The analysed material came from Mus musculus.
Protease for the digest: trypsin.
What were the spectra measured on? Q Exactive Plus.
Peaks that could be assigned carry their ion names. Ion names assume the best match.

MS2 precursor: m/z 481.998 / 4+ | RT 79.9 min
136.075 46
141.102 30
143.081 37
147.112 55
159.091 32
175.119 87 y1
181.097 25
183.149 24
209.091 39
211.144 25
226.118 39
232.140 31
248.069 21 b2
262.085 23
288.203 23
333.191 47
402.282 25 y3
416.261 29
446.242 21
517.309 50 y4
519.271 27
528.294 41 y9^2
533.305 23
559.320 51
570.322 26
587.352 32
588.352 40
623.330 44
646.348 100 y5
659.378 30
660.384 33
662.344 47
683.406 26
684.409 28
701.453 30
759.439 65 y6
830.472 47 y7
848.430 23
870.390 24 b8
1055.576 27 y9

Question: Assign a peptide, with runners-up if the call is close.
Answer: {"SC(+57.02)FGHPLAPQALEDVKR": "99%"}

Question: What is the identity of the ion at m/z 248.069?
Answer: The peak at m/z 248.069 is assigned to b2, which represents the first 2 residues (SC), charge 1+.